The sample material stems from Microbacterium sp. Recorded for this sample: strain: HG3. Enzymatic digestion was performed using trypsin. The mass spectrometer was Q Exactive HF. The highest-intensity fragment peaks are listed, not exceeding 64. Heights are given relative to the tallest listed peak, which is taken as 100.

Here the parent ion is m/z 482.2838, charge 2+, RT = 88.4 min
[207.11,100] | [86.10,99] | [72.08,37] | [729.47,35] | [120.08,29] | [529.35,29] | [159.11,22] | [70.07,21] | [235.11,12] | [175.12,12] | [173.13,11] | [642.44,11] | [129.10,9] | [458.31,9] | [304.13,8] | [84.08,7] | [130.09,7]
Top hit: SFSLAGLLR - confident
PTMs: none; Share of listed intensity explained: 75%; Bonds covered: 5 of 8; Residues whose order the peaks leave open: S1-F2, G6-L8
Labelled peaks:
[207.11,100] a2 | [86.10,99] imm. L/I | [72.08,37] none | [729.47,35] y7 | [120.08,29] imm. F | [529.35,29] y5 | [159.11,22] none | [70.07,21] none | [235.11,12] b2 | [175.12,12] y1 | [173.13,11] none | [642.44,11] y6 | [129.10,9] none | [458.31,9] y4 | [304.13,8] b3-18 | [84.08,7] none | [130.09,7] none